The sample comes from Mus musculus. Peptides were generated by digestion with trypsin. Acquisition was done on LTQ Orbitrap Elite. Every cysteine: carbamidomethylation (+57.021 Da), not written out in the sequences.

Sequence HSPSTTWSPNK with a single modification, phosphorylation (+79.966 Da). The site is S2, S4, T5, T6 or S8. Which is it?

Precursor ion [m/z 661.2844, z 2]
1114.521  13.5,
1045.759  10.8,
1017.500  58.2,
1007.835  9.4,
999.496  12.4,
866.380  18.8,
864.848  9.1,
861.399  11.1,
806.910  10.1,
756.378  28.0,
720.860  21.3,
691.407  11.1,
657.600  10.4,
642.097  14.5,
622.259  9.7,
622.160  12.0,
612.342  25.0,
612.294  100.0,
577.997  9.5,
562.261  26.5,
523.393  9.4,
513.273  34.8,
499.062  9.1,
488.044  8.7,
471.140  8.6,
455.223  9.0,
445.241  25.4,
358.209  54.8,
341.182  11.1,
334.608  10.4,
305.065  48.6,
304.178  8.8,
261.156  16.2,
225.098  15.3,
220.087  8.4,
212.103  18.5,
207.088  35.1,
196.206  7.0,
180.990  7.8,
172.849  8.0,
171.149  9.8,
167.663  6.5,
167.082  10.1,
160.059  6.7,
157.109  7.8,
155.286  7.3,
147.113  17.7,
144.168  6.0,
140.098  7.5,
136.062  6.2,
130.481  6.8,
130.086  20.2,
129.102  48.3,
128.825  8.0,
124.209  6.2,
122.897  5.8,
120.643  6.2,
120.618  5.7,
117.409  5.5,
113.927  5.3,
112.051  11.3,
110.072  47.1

What is seen for b2 at 305.065 and y9 at 1017.500 fits S2 and does not fit S4. With the modification on S2 there is a fit to b2 at 305.065 and y9 at 1017.500; with it on T5 there is not. b2 at 305.065 and y9 at 1017.500 can be explained by S2 but not by T6. It sits on S2: HS[+79.9663]PSTTWSPNK.

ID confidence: very strong
Fragment annotation:
imm H 110.072
y1-H2O 129.102
y1-NH3 130.086
y1 147.113
b2-H3PO4 207.088
int. PN 212.103
y2 261.156
b2 305.065
y3-NH3 341.182
y3 358.209
y4 445.241
b4-H2O 471.140
p-H3PO4++ 612.294
b8-H3PO4 866.380
y9-H2O 999.496
y9 1017.500